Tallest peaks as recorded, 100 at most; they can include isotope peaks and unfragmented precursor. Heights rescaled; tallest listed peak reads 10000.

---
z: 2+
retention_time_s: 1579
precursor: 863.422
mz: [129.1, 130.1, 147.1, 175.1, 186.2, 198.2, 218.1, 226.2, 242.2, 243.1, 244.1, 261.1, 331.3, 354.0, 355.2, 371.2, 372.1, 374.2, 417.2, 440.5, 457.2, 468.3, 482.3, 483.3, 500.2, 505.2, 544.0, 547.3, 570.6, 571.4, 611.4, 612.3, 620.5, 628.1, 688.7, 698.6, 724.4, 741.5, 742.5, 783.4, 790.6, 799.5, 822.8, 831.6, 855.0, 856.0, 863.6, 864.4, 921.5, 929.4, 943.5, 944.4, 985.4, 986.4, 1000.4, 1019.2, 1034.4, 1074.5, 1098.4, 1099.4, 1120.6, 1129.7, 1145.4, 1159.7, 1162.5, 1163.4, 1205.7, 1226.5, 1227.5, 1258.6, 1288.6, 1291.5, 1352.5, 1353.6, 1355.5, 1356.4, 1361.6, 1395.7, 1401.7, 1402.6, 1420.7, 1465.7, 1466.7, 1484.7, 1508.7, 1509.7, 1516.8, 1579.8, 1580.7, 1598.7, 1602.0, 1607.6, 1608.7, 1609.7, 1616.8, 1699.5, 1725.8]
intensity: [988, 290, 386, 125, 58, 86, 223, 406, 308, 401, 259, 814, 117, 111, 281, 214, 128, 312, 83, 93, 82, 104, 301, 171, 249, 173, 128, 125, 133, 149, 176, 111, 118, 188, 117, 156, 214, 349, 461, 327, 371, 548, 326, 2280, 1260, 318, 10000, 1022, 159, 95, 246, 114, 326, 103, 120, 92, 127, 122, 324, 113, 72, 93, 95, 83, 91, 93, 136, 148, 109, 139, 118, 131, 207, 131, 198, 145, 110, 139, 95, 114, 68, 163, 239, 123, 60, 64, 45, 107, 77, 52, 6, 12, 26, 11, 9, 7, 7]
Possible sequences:
1. KNKEQLSDMM[Oxidation]MINK (0.70)
2. KNKEQLSDM[Oxidation]MMINK (0.15)
3. KNKEQLSDMMM[Oxidation]INK (0.10)
Localization is not certain.
From protein: Ras GTPase-activating-like protein IQGAP1 (IQGAP1, P46940)
Residues: 940-953
Measured neutral mass: 1724.829 Da
Peak annotations (top candidate): [(147.1, "y1"), (261.1, "y2"), (374.2, "y3"), (505.2, "y4"), (783.4, "y6"), (985.4, "y8"), (1098.4, "y9"), (1226.5, "y10"), (1355.5, "y11"), (742.5, "y12^2"), (799.5, "y13^2"), (243.1, "b2"), (371.2, "b3"), (500.2, "b4"), (628.1, "b5"), (741.5, "b6"), (943.5, "b8"), (1074.5, "b9"), (1352.5, "b11"), (129.1, "y1-H2O"), (226.2, "b2-NH3"), (482.3, "b4-H2O"), (611.4, "b5-NH3"), (724.4, "b6-NH3"), (944.4, "b8 isotope"), (986.4, "y8 isotope"), (1099.4, "y9 isotope"), (1227.5, "y10 isotope"), (1353.6, "b11 isotope"), (1356.4, "y11 isotope")]

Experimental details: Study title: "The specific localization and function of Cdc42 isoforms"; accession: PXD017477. Sampled organism(s): Homo sapiens. Sample details: strain: HEK; material: cell lysate; extract: GFP-Trap immunoprecipitation, on-bead trypsin/LysC digest; time: 2 days after transfection. The sample was digested using trypsin. The peptide ions were fragmented by HCD; the mass spectrometer was Orbitrap Fusion. Fragment tolerance: 0.5 m/z.